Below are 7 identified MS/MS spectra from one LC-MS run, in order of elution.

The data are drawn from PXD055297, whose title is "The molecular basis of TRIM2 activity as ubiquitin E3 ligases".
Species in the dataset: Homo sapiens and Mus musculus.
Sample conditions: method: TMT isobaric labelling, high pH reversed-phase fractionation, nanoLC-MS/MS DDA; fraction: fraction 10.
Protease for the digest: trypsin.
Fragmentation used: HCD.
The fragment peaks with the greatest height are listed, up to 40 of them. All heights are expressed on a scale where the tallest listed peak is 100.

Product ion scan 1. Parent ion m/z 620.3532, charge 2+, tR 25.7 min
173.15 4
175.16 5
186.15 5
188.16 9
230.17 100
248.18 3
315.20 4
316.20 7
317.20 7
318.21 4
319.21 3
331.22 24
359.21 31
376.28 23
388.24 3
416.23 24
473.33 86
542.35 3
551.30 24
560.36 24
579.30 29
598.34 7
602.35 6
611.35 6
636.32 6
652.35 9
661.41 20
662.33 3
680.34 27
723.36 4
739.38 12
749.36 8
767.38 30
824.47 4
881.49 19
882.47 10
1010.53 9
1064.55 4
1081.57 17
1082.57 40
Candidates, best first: {"(tmt)-EGYTSPK(tmt)": "99%"}
Stretches of unproven order: none
Annotation: {"intact tag": 230.17, "a1": 331.22, "b1": 359.21, "y1": 376.28, "a2": 388.24, "b2": 416.23, "y2": 473.33, "y3-H2O": 542.35, "a3": 551.30, "y3": 560.36, "b3": 579.30, "p-H2O^2": 611.35, "a4": 652.35, "y4": 661.41, "b4-H2O": 662.33, "b4": 680.34, "a5": 739.38, "b5-H2O": 749.36, "b5": 767.38, "y5": 824.47, "y6": 881.49}

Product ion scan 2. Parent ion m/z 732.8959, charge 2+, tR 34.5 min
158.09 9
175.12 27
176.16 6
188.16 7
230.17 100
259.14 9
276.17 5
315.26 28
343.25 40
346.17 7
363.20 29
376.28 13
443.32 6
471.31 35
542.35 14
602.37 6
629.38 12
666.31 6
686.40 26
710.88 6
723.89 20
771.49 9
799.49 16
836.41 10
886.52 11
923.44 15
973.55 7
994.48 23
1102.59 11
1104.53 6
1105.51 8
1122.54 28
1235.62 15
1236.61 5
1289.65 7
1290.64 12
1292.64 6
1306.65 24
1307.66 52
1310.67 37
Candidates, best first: {"(tmt)-LQASGLSSESTR": "99%"}
Protein match: Adenomatous polyposis coli protein (Apc, Q61315)
Stretches of unproven order: none
Annotation: {"y1-NH3": 158.09, "y1": 175.12, "intact tag": 230.17, "y2-NH3": 259.14, "y2": 276.17, "a1": 315.26, "b1": 343.25, "y3-NH3": 346.17, "y3": 363.20, "a2": 443.32, "b2": 471.31, "b3": 542.35, "b4": 629.38, "y6": 666.31, "b5": 686.40, "p-H2O^2": 723.89, "a6": 771.49, "b6": 799.49, "y8": 836.41, "b7": 886.52, "y9": 923.44, "b8": 973.55, "y10": 994.48, "b9": 1102.59, "y11-H2O": 1104.53, "y11-NH3": 1105.51, "y11": 1122.54}

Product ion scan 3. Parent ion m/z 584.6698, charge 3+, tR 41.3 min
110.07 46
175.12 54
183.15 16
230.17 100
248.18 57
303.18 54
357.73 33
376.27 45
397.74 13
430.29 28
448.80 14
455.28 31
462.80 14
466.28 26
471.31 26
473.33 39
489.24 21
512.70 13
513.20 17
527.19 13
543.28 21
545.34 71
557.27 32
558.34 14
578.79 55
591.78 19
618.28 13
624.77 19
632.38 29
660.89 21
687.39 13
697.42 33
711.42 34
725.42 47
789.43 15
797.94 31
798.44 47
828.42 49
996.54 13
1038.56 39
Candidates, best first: {"(tmt)-SIQRPLPLEGEQR": "99%"}
Protein match: NEDD4-binding protein 2-like 2 (N4bp2l2, Q8JZS6)
Stretches of unproven order: S1-I2, P5-L6, P7-L8
Annotation: {"y1": 175.12, "intact tag": 230.17, "y2": 303.18, "b4^2": 357.73, "b5-NH3^2": 397.74, "b2": 430.29, "b6^2": 462.80, "y4": 489.24, "b3": 558.34, "y5": 618.28, "b9^2": 632.38, "b10^2": 660.89, "b4-NH3": 697.42, "b11^2": 725.42, "y7": 828.42, "y9": 1038.56}

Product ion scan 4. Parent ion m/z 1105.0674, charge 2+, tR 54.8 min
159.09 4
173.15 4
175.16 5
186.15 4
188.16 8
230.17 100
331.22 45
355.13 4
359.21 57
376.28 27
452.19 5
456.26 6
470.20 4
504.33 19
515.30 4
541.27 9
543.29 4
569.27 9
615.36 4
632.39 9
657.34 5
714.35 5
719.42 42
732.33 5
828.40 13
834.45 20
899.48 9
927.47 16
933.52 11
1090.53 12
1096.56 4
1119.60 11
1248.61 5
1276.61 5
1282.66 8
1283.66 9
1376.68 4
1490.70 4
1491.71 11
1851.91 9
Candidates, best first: {"(tmt)-EPSGGGGGVYWVDSQQK(tmt)": "99%"}
Protein match: Exosome complex component RRP40 (Exosc3, Q7TQK4)
Stretches of unproven order: none
Annotation: {"imm(W)": 159.09, "intact tag": 230.17, "a1": 331.22, "b1": 359.21, "y1": 376.28, "b2": 456.26, "y2": 504.33, "a3": 515.30, "b3": 543.29, "y3-NH3": 615.36, "y3": 632.39, "b5": 657.34, "y4": 719.42, "b8": 828.40, "y5": 834.45, "a9": 899.48, "b9": 927.47, "y6": 933.52, "b10": 1090.53, "y7": 1119.60, "b11": 1276.61, "y8": 1282.66, "y8 M+1": 1283.66, "b13": 1490.70}

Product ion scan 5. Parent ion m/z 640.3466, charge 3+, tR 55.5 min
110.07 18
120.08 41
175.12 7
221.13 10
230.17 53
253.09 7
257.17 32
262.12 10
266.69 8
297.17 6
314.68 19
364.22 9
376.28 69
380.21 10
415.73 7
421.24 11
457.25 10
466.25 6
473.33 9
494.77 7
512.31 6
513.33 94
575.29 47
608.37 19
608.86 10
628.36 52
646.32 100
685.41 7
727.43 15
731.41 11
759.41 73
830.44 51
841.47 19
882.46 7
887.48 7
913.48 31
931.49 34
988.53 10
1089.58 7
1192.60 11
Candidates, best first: {"(tmt)-TEDAIATFNVDHK(tmt)": "99%"}
Stretches of unproven order: T1-D3
Annotation: {"imm(H)": 110.07, "imm(F)": 120.08, "intact tag": 230.17, "internal-DH": 253.09, "y2^2": 257.17, "internal-FN": 262.12, "y3^2": 314.68, "y4^2": 364.22, "y1": 376.28, "y5^2": 421.24, "y6^2": 494.77, "y2": 513.33, "b3": 575.29, "y3": 628.36, "b4": 646.32, "y4": 727.43, "a5": 731.41, "b5": 759.41, "b6": 830.44, "y5": 841.47, "b7-H2O": 913.48, "b7": 931.49, "y6": 988.53, "y7": 1089.58, "b9": 1192.60}

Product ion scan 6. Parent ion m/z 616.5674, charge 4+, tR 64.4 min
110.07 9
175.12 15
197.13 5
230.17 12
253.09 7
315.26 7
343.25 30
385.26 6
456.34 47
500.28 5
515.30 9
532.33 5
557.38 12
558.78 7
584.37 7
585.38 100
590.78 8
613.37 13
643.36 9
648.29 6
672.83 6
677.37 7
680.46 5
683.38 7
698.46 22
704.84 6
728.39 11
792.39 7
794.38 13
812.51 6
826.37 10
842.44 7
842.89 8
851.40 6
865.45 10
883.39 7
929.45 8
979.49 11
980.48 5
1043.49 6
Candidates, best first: {"(tmt)-LIEINGGELDHNHDLEM(ox)IR": "99%"}
Protein match: A-kinase anchor protein 9 (Akap9, Q70FJ1)
Stretches of unproven order: G6-E8, L15-I18
Annotation: {"imm(H)": 110.07, "y1": 175.12, "intact tag": 230.17, "internal-DH": 253.09, "a1": 315.26, "b1": 343.25, "b2": 456.34, "y4-CH4SO": 500.28, "a3": 557.38, "y9-CH4SO^2": 558.78, "b3": 585.38, "y9^2": 590.78, "y5-CH4SO": 613.37, "y10^2": 648.29, "y11-CH4SO^2": 672.83, "y5": 677.37, "b4-H2O": 680.46, "b4": 698.46, "y11^2": 704.84, "y6-CH4SO": 728.39, "y6": 792.39, "y14-CH4SO^2": 794.38, "b5": 812.51, "y14^2": 826.37, "y15-CH4SO^2": 851.40, "y7-CH4SO": 865.45, "y15^2": 883.39, "y7": 929.45, "y8-CH4SO": 979.49, "y8": 1043.49}

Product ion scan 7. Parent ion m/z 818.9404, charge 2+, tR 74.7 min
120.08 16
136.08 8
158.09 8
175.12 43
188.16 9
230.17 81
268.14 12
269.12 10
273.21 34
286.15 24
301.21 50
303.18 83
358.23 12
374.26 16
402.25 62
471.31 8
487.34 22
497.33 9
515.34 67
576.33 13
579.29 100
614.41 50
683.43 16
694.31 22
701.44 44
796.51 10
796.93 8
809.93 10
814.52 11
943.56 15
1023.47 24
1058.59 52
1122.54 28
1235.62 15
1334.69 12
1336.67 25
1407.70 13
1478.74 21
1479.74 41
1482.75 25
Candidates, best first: {"(tmt)-ATIVSLEDFEQR": "99%"}
Stretches of unproven order: F9-E10
Annotation: {"imm(F)": 120.08, "y1-NH3": 158.09, "y1": 175.12, "intact tag": 230.17, "a1": 273.21, "y2-NH3": 286.15, "b1": 301.21, "y2": 303.18, "a2": 374.26, "b2": 402.25, "a3": 487.34, "b3-H2O": 497.33, "b3": 515.34, "y4": 579.29, "b4": 614.41, "b5-H2O": 683.43, "y5": 694.31, "b5": 701.44, "b6-H2O": 796.51, "p-H2O^2": 809.93, "b6": 814.52, "b7": 943.56, "y8": 1023.47, "b8": 1058.59, "y9": 1122.54, "y10": 1235.62, "b10": 1334.69, "y11": 1336.67}